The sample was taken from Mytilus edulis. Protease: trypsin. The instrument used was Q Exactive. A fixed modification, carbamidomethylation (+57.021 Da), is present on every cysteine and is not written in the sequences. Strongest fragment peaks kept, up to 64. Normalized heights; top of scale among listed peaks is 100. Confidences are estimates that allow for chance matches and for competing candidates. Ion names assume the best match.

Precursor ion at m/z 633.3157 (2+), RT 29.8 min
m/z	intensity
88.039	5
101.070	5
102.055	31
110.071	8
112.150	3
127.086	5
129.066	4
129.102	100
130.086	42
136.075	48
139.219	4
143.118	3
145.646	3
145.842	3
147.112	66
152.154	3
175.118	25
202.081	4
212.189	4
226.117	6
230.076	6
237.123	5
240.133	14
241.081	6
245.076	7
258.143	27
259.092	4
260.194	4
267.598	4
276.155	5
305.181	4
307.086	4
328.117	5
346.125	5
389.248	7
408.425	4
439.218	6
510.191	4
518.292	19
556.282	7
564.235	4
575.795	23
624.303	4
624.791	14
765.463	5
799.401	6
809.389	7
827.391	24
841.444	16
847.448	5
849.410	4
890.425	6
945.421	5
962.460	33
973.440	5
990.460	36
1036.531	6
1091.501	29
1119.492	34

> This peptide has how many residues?
It contains 11 residues.

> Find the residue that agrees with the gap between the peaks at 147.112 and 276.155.
The peaks are 129.043 apart, matching glutamate (E) with residue mass 129.043.

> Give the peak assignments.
[(147.112, "y1"), (276.155, "y2"), (439.218, "y3"), (1036.531, "y9"), (575.795, "y10^2"), (230.076, "b2"), (556.282, "b5"), (827.391, "b8"), (990.460, "b9"), (1119.492, "b10"), (129.102, "y1-18"), (130.086, "y1-17"), (258.143, "y2-18"), (849.410, "y7-17"), (809.389, "b8-18"), (973.440, "b9-17"), (88.039, "a1"), (202.081, "a2"), (799.401, "a8"), (962.460, "a9"), (1091.501, "a10"), (624.303, "p-18^2"), (624.791, "p-17^2"), (102.055, "imm(E)"), (136.075, "imm(Y)")]

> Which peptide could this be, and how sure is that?
DNGIRPSSYEK (90%)

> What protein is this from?
acetyl-CoA C-acyltransferase (MEDL_21777, A0A8S3RL88), residues 275 to 285.

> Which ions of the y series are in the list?
y1, y2, y3, y9 and y10.

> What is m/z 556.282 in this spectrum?
The ion observed at m/z 556.282 is b5. It represents the first 5 residues (DNGIR), charge 1+.